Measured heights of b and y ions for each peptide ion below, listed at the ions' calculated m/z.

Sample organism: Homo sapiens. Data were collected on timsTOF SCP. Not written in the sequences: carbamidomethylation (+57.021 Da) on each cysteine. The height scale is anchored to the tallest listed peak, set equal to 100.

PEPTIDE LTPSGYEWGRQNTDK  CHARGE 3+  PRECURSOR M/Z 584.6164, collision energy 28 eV
[262.1397, 50] y2,
[502.7491, 85] y8 2+,
[567.2703, 45] y9 2+,
[605.2889, 42] y5,
[677.3127, 78] y11 2+,
[720.8287, 98] y12 2+,
[769.3552, 100] y13 2+,
[803.3682, 58] b14 2+,
[818.4115, 35] y7,
[819.8790, 85] y14 2+,
[1004.4908, 33] y8,
[1133.5334, 17] y9

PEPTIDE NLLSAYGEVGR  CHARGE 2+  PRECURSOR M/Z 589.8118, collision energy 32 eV
[228.1343, 43] b2,
[232.1404, 23] y2,
[341.2183, 63] b3,
[428.2504, 12] b4,
[460.2514, 23] y4,
[517.2729, 45] y5,
[662.3508, 27] b6,
[680.3362, 53] y6,
[751.3734, 23] y7,
[838.4053, 100] y8,
[951.4894, 40] y9,
[1064.5735, 4] y10

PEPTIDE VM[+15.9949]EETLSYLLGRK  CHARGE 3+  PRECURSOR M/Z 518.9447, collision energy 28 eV
[360.2354, 32] y3,
[418.7531, 67] y7 2+,
[473.3195, 48] y4,
[505.1963, 18] b4,
[525.8190, 39] y9 2+,
[586.4035, 42] y5,
[606.2440, 36] b5,
[654.8615, 41] y11 2+,
[728.3792, 100] y12 2+,
[749.4669, 47] y6,
[806.3600, 32] b7,
[836.4988, 39] y7,
[1050.6306, 32] y9

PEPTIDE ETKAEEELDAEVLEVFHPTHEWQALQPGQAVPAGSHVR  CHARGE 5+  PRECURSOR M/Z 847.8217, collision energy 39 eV
[362.1985, 100] y7 2+,
[411.7327, 42] y8 2+,
[430.2296, 21] b4,
[498.2783, 28] y4,
[555.2997, 33] y5,
[559.2722, 21] b5,
[623.2777, 37] b11 2+,
[626.3369, 20] y6,
[723.3896, 83] y7,
[729.3539, 51] b13 2+,
[744.4075, 46] y15 2+,
[817.3574, 26] b7,
[822.4581, 23] y8,
[893.4952, 36] y9,
[1045.4684, 4] b9,
[1153.0527, 21] b20 2+,
[1175.6279, 17] y12

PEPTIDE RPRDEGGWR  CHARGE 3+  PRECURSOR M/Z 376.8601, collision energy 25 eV
[238.1242, 53] y4 2+,
[254.1611, 33] b2,
[263.1483, 100] b4 2+,
[327.6695, 63] b5 2+,
[384.6910, 59] b7 2+,
[418.2197, 62] y3,
[475.2412, 60] y4,
[477.7307, 13] b8 2+,
[486.7359, 80] y8 2+,
[525.2892, 31] b4,
[604.2838, 34] y5,
[654.3318, 23] b5,
[719.3107, 97] y6,
[768.3748, 42] b7,
[972.4646, 50] y8

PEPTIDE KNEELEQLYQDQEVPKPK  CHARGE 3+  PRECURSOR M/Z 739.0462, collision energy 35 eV
[243.1452, 47] b2,
[244.1656, 45] y2,
[307.6609, 42] b5 2+,
[372.1821, 42] b6 2+,
[372.2605, 22] y3,
[413.2451, 62] y7 2+,
[436.2114, 59] b7 2+,
[469.3133, 100] y4,
[470.7585, 18] y8 2+,
[492.7535, 44] b8 2+,
[501.2303, 19] b4,
[534.7878, 25] y9 2+,
[568.3817, 33] y5,
[574.2852, 56] b9 2+,
[614.3144, 28] b5,
[616.3195, 46] y10 2+,
[638.3144, 30] b10 2+,
[672.8615, 44] y11 2+,
[695.8279, 49] b11 2+,
[697.4243, 53] y6,
[736.8908, 4] y12 2+,
[743.3570, 35] b6,
[759.8572, 38] b12 2+,
[801.4121, 24] y13 2+,
[824.3785, 48] b13 2+,
[825.4829, 33] y7,
[857.9542, 16] y14 2+,
[871.4156, 53] b7,
[873.9127, 33] b14 2+,
[922.4391, 53] b15 2+,
[922.4755, 33] y15 2+,
[940.5098, 31] y8,
[984.4996, 55] b8,
[986.4866, 8] b16 2+,
[986.9968, 26] y16 2+,
[1044.0182, 36] y17 2+,
[1068.5684, 30] y9,
[1147.5630, 42] b9,
[1231.6317, 40] y10,
[1275.6216, 25] b10,
[1344.7158, 22] y11,
[1390.6486, 24] b11

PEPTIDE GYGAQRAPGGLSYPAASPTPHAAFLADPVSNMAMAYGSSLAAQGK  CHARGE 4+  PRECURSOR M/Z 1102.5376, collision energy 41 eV
[587.3511, 84] y6,
[818.4366, 54] y9,
[901.9446, 71] b19 2+,
[981.5000, 100] y10,
[1183.5776, 85] y12

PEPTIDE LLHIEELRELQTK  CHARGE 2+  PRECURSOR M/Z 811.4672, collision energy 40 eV
[364.2343, 100] b3,
[376.2191, 63] y3,
[489.3031, 83] y4,
[606.3610, 56] b5,
[735.4036, 42] b6,
[774.4468, 81] y6,
[848.4876, 80] b7,
[887.5309, 28] y7,
[1016.5735, 44] y8,
[1145.6161, 50] y9,
[1374.7739, 18] b11